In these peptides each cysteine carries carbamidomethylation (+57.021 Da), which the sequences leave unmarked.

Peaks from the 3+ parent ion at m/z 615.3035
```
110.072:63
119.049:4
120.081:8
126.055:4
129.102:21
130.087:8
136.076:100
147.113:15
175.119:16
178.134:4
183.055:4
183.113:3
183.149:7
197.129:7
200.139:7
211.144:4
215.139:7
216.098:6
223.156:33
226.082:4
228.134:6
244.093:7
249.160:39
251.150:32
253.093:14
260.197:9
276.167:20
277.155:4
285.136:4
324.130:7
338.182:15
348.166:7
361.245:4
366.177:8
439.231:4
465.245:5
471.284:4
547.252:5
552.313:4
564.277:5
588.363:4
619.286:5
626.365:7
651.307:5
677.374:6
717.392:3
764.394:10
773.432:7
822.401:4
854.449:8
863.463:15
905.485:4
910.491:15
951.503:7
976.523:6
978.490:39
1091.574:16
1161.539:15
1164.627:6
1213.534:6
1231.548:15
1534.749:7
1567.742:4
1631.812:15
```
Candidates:
1. YLNEEDAVHFHQTLK (0.95)
Modified residues: none
Chemical formula: C83H122N22O26
Precursor error: -0.8 ppm
Share of listed intensity explained: 40%
Bonds covered: 7 of 14
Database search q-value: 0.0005
Precursor neutral mass: 1842.889 Da
Peptide ends: one end was not made by the enzyme
Residues whose order the peaks leave open: Y1-L2, N3-V8, H11-Q12
Peak labels: 110.072 (immonium H), 120.081 (immonium F), 129.102 (y(1)-H2O+), 130.087 (y(1)-NH3+), 136.076 (immonium Y), 147.113 (y(1)+), 249.160 (a(2)+), 260.197 (y(2)+), 277.155 (b(2)+), 361.245 (y(3)+), 626.365 (y(5)+), 773.432 (y(6)+), 910.491 (y(7)+), 1567.742 (y(13)+)

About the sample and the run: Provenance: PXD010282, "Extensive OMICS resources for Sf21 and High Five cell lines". The study's record names Spodoptera frugiperda and Trichoplusia ni. Sample details: strain: Sf21; material: cells; extract: tryptic peptides, high pH reversed-phase prefractionated; method: MaxQuant Andromeda peak list, HCD FTMS. Proteins were proteolysed with trypsin. Multiply charged fragments may be listed at their singly charged m/z, since the data were charge-deconvoluted.